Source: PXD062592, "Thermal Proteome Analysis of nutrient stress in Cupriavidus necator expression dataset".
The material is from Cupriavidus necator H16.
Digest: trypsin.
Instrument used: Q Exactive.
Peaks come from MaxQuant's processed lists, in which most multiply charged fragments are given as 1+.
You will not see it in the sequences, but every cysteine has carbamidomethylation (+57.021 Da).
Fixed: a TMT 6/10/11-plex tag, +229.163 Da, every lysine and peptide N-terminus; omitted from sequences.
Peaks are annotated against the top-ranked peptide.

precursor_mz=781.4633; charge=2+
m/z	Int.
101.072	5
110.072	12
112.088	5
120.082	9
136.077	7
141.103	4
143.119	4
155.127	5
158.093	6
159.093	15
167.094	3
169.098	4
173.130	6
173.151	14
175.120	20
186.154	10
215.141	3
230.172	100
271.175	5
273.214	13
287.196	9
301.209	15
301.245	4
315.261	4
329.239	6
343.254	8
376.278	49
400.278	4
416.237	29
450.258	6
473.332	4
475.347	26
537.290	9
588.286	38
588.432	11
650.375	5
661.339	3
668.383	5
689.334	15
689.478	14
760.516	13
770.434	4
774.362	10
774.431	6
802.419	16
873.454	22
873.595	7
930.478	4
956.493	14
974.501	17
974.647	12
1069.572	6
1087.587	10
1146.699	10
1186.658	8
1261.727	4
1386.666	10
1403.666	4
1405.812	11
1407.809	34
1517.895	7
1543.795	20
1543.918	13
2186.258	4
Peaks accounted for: 376.278: y1 | 475.347: y2 | 588.432: y3 | 689.478: y4 | 760.516: y5 | 873.595: y6 | 974.647: y7 | 1146.699: y9 | 1261.727: y10 | 301.209: b1 | 416.237: b2 | 588.286: b4 | 689.334: b5 | 802.419: b6 | 873.454: b7 | 974.501: b8 | 1087.587: b9 | 1186.658: b10 | 956.493: b8-H2O | 1069.572: b9-H2O | 273.214: a1 | 661.339: a5 | 215.141: internal TL | 230.172: tag ion
Assignment: ADGDTLATIVK
Conf.: 0.99
Modified residues: only the fixed ones
Matched intensity: 59%
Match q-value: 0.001
Species: Cupriavidus necator
Observed mass: 1560.912 Da
Residues the ladder does not order: G3-D4